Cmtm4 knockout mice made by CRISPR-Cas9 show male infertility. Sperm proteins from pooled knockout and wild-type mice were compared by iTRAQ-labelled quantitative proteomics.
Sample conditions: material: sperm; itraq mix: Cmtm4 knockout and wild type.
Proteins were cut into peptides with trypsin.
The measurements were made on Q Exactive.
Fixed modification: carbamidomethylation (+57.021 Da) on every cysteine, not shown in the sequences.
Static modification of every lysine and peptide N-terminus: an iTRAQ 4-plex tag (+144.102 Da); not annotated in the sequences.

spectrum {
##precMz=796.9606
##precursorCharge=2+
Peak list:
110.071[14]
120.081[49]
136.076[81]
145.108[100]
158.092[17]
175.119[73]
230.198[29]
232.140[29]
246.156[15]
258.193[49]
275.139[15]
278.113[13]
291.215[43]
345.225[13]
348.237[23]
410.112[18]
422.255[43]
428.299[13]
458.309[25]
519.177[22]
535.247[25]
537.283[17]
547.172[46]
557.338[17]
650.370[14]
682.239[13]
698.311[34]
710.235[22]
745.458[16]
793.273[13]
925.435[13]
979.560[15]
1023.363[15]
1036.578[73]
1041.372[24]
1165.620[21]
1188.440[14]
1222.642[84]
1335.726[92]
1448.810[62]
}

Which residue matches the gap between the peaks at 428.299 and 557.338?
Here the gap is 129.039, a match for glutamate (E) with its residue mass of 129.043.

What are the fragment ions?
intact tag = 145.108, y13+ = 1335.726, y12+ = 1222.642, y10+ = 1036.578, y1+ = 175.119, F immonium = 120.081, b1+ = 258.193, a1+ = 230.198, y4+ = 458.309, y11+ = 1165.620, y1-NH3+ = 158.092, b4+ = 557.338, y7+ = 745.458, y2+ = 246.156, y9+ = 979.560, b3+ = 428.299

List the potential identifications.
#1 ILGEGSFSTVVLAR, near certain

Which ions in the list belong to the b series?
b1, b3 and b4.

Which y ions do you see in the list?
y1, y2, y4, y7, y9, y10, y11, y12 and y13.

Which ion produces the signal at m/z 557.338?
At m/z 557.338: b4+, corresponding to the first 4 residues (ILGE), charge 1+.

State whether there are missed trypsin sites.
No.